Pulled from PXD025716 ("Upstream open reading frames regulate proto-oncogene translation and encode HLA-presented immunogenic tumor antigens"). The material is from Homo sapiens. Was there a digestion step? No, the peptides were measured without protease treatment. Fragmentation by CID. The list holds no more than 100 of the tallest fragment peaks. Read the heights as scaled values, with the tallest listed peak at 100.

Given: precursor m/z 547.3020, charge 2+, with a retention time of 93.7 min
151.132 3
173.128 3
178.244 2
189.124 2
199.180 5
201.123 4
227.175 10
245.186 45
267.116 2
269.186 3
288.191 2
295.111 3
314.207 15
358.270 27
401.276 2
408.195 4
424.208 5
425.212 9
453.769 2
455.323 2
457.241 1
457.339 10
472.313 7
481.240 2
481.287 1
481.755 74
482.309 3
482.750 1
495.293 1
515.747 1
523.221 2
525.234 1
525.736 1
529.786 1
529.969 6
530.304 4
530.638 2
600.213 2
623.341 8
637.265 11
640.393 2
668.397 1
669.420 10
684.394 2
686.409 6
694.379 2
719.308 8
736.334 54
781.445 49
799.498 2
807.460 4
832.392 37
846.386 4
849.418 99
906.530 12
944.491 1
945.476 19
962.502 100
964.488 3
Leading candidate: YMIDNVILL
ID confidence: 99%
Modified residues: none | Monoisotopic mass: 1092.5889 Da | Error: +0.5 ppm | Intensity explained: 63% | Bonds covered: 7 of 8 | Precursor neutral mass: 1092.589 Da
Peak annotations: 245.186 is y2, 358.270 is y3, 457.339 is y4, 686.409 is y6, 799.498 is y7, 295.111 is b2, 408.195 is b3, 523.221 is b4, 637.265 is b5, 736.334 is b6, 849.418 is b7, 962.502 is b8, 227.175 is y2-H2O, 668.397 is y6-H2O, 719.308 is b6-NH3, 832.392 is b7-NH3, 944.491 is b8-H2O, 945.476 is b8-NH3, 267.116 is a2
Apparently also in the isolation window: SLLPPDALVGL, 2+, precursor 547.83. Ions: 189.124 is y2, 201.123 is b2, 288.191 is y3, 314.207 is b3, 401.276 is y4, 472.313 is y5, 623.341 is b6, 684.394 is y7, 694.379 is b7, 781.445 is y8, 807.460 is b8, 906.530 is b9